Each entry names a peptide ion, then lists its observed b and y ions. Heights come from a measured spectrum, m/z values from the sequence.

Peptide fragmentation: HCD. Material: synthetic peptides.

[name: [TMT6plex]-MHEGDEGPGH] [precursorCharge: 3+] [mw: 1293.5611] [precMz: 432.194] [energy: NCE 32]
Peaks
156.077(999) = y(1)
213.098(170) = y(2)
249.638(500) = b(2) 2+
310.151(300) = y(3)
314.160(320) = b(3) 2+
342.670(330) = b(4) 2+
361.211(609) = b(1)
367.172(440) = y(4)
400.184(849) = b(5) 2+
464.705(170) = b(6) 2+
467.686(50) = y(9) 2+
493.216(500) = b(7) 2+
496.215(160) = y(5)
498.270(929) = b(2)
541.742(100) = b(8) 2+
570.253(90) = b(9) 2+
611.242(100) = y(6)
627.312(100) = b(3)
668.263(260) = y(7)
797.306(70) = y(8)
799.361(110) = b(5)
985.425(120) = b(7)
$$$$

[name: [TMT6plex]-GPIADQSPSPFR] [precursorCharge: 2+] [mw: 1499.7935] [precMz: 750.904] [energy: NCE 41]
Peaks
175.119(549) = y(1)
287.192(609) = b(1)
322.187(40) = y(2)
384.244(120) = b(2)
419.240(250) = y(3)
497.328(480) = b(3)
506.272(50) = y(4)
568.366(390) = b(4)
603.325(320) = y(5)
683.393(949) = b(5)
690.357(160) = y(6)
811.451(290) = b(6)
818.416(999) = y(7)
898.483(260) = b(7)
933.442(110) = y(8)
995.536(20) = b(8)
1004.480(160) = y(9)
1082.568(70) = b(9)
1117.564(40) = y(10)
1214.616(150) = y(11)
$$$$

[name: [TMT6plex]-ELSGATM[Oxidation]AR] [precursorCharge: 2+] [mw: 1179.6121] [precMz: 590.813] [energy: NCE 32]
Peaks
175.119(869) = y(1)
246.156(160) = y(2)
359.213(919) = b(1)
472.297(430) = b(2)
616.350(320) = b(4)
622.298(130) = y(6)
687.387(769) = b(5)
709.330(300) = y(7)
788.435(999) = b(6)
822.414(280) = y(8)
935.471(250) = b(7)
1006.508(190) = b(8)
$$$$

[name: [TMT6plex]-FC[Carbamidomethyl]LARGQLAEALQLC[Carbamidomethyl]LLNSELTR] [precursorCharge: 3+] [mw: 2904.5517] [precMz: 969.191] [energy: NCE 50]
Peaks
175.119(739) = y(1)
276.167(150) = y(2)
377.239(360) = b(1)
389.251(220) = y(3)
439.249(60) = b(5) 2+
467.760(90) = b(6) 2+
518.293(90) = y(4)
531.789(220) = b(7) 2+
537.269(839) = b(2)
588.331(210) = b(8) 2+
605.325(120) = y(5)
623.850(280) = b(9) 2+
650.353(619) = b(3)
688.371(999) = b(10) 2+
719.368(130) = y(6)
721.390(559) = b(4)
723.890(500) = b(11) 2+
780.432(150) = b(12) 2+
830.440(40) = y(14) 2+
832.452(240) = y(7)
844.461(150) = b(13) 2+
877.492(100) = b(5)
934.513(220) = b(6)
945.536(90) = y(8)
1062.572(90) = b(7)
1105.567(120) = y(9)
1175.656(40) = b(8)
1194.640(30) = b(19) 2+
1218.651(180) = y(10)
1246.693(50) = b(9)
1346.710(30) = y(11)
1375.735(170) = b(10)
1446.772(50) = b(11)
1530.831(40) = y(13)
$$$$

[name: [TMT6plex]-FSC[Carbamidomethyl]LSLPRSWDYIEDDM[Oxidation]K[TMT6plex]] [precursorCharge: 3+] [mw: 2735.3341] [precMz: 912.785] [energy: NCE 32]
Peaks
376.276(140) = y(1)
377.239(140) = b(1)
464.271(40) = b(2)
523.311(230) = y(2)
595.831(120) = b(8) 2+
624.301(40) = b(3)
638.338(160) = y(3)
639.347(60) = b(9) 2+
737.385(70) = b(4)
753.365(60) = y(4)
789.900(999) = b(11) 2+
824.417(90) = b(5)
871.432(100) = b(12) 2+
882.408(100) = y(5)
927.974(80) = b(13) 2+
937.501(180) = b(6)
992.495(80) = b(14) 2+
995.492(40) = y(6)
1050.009(210) = b(15) 2+
1107.522(270) = b(16) 2+
1158.555(170) = y(7)
1180.559(70) = y(17) 2+
$$$$

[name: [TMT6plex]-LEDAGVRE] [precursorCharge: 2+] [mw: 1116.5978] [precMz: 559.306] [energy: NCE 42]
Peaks
148.060(40) = y(1)
304.162(40) = y(2)
343.254(150) = b(1)
460.251(40) = y(4)
472.297(150) = b(2)
485.780(90) = b(7) 2+
531.289(999) = y(5)
587.324(839) = b(3)
646.315(170) = y(6)
658.361(160) = b(4)
715.382(719) = b(5)
775.358(80) = y(7)
814.451(170) = b(6)
$$$$

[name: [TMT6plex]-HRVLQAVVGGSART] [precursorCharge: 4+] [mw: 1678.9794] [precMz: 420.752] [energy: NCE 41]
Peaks
120.066(70) = y(1)
175.115(30) = b(2) 3+
217.622(20) = y(4) 2+
262.169(80) = b(2) 2+
276.167(40) = y(2)
288.519(20) = b(5) 3+
311.703(40) = b(3) 2+
347.204(110) = y(3)
367.229(40) = b(1)
368.245(200) = b(4) 2+
432.274(999) = b(5) 2+
434.236(90) = y(4)
467.793(549) = b(6) 2+
491.257(90) = y(5)
517.327(140) = b(7) 2+
523.330(20) = b(2)
548.279(519) = y(6)
622.399(10) = b(3)
647.347(140) = y(7)
657.386(20) = y(13) 2+
735.483(50) = b(4)
863.541(70) = b(5)
934.578(60) = b(6)
$$$$

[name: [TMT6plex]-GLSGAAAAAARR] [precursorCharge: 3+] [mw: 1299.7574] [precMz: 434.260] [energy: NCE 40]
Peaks
175.119(739) = y(1)
201.632(20) = y(3) 2+
237.151(40) = y(4) 2+
272.669(90) = y(5) 2+
287.192(150) = b(1)
331.220(20) = y(2)
379.224(40) = y(8) 2+
400.276(180) = b(2)
402.257(50) = y(3)
407.736(30) = y(9) 2+
451.252(80) = y(10) 2+
473.294(90) = y(4)
487.308(200) = b(3)
507.794(30) = y(11) 2+
544.331(999) = y(5)
563.830(20) = b(11) 2+
615.369(879) = y(6)
686.403(420) = b(6)
757.441(120) = y(8)
814.464(30) = y(9)
828.478(30) = b(8)
899.515(20) = b(9)
901.496(40) = y(10)
970.552(10) = b(10)
$$$$

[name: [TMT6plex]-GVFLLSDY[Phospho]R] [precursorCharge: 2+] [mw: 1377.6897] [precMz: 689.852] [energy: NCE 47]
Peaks
175.119(410) = y(1)
287.192(430) = b(1)
386.260(490) = b(2)
418.149(999) = y(2)
533.176(40) = y(3)
533.328(569) = b(3)
620.208(50) = y(4)
646.413(240) = b(4)
733.292(30) = y(5)
759.497(40) = b(5)
846.376(20) = y(6)
961.556(20) = b(7)
993.444(20) = y(7)
$$$$

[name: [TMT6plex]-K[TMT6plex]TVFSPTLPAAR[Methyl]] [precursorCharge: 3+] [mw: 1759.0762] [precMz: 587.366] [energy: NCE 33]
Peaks
189.135(509) = y(1)
214.634(40) = y(4) 2+
260.172(20) = y(2)
271.176(20) = y(5) 2+
294.218(160) = b(1) 2+
344.742(340) = b(2) 2+
370.227(160) = y(7) 2+
394.276(999) = b(3) 2+
413.743(30) = y(8) 2+
428.262(490) = y(4)
467.810(649) = b(4) 2+
511.326(849) = b(5) 2+
541.346(120) = y(5)
559.852(20) = b(6) 2+
610.376(549) = b(7) 2+
642.393(110) = y(6)
666.918(470) = b(8) 2+
739.446(490) = y(7)
750.963(110) = b(10) 2+
786.482(50) = b(11) 2+
826.478(270) = y(8)
934.613(60) = b(4)
973.547(310) = y(9)
1021.645(70) = b(5)
1072.615(30) = y(10)
1173.663(30) = y(11)
$$$$

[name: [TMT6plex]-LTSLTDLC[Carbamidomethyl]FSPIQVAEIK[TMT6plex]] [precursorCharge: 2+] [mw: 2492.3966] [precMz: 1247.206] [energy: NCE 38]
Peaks
343.254(569) = b(1)
376.276(889) = y(1)
444.302(290) = b(2)
489.360(559) = y(2)
531.334(529) = b(3)
618.402(290) = y(3)
644.418(310) = b(4)
689.440(490) = y(4)
745.466(120) = b(5)
788.508(280) = y(5)
817.463(20) = y(12) 2+
860.493(999) = b(6)
916.567(160) = y(6)
973.577(320) = b(7)
1029.651(30) = y(7)
1126.703(250) = y(8)
1133.607(230) = b(8)
1213.735(100) = y(9)
1280.676(80) = b(9)
1360.804(40) = y(10)
1367.708(150) = b(10)
1520.834(30) = y(11)
1577.845(30) = b(12)
$$$$

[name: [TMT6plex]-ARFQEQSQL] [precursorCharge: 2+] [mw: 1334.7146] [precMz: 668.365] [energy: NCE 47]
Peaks
132.102(510) = y(1)
260.160(82) = y(2)
301.207(571) = b(1)
366.721(367) = b(4) 2+
431.243(877) = b(5) 2+
457.308(387) = b(2)
495.272(489) = b(6) 2+
538.788(245) = b(7) 2+
602.817(41) = b(8) 2+
604.377(999) = b(3)
732.435(163) = b(4)
861.478(591) = b(5)
989.537(143) = b(6)
1076.569(41) = b(7)
$$$$